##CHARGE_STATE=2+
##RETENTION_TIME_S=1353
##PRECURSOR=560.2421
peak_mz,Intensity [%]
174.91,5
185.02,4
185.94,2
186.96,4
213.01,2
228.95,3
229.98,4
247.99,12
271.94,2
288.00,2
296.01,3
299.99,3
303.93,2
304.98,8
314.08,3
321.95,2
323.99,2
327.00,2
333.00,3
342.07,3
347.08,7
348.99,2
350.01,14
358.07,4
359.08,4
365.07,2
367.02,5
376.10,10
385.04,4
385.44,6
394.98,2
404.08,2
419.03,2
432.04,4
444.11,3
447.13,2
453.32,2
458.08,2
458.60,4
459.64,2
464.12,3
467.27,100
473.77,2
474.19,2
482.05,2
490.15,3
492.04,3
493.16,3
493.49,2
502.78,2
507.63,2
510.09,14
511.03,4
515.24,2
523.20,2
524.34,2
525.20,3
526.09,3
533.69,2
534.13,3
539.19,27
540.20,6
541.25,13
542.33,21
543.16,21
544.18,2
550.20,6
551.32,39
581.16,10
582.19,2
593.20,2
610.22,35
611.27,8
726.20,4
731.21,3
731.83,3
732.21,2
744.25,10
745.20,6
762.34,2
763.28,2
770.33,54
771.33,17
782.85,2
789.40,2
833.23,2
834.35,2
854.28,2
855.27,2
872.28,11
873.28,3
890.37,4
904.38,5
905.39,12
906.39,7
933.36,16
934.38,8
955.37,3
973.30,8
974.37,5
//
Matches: {"DAYC(cam)AYQTK": 0.99}
PTMs: carbamidomethylation on C4
Monoisotopic mass: 1118.4703 Da
Precursor error: -0.5 ppm
Cleavages seen: 7 of 8
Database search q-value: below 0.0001
Residues whose order the peaks leave open: D1-A2
Fragment matches: 186.96 (b2), 247.99 (y2), 350.01 (b3), 359.08 (y3-NH3), 376.10 (y3), 467.27 (y7 2+), 492.04 (b4-H2O), 510.09 (b4), 511.03 (b4 isotope), 539.19 (y4), 540.20 (y4 isotope), 551.32 (precursor-H2O 2+), 581.16 (b5), 582.19 (b5 isotope), 610.22 (y5), 611.27 (y5 isotope), 726.20 (b6-H2O), 744.25 (b6), 745.20 (b6 isotope), 770.33 (y6), 771.33 (y6 isotope), 854.28 (b7-H2O), 872.28 (b7), 873.28 (b7 isotope), 933.36 (y7), 934.38 (y7 isotope), 955.37 (b8-H2O), 973.30 (b8), 974.37 (b8 isotope)

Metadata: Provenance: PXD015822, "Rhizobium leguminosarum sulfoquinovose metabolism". Material from Rhizobium cf. leguminosarum was analysed. Sample conditions: material: whole cell lysate; treatment: sulfoquinovose. The protease here was trypsin. Spectra from LTQ Orbitrap Elite, fragmentation method CID. Expect fragment mass errors of up to 0.5 m/z.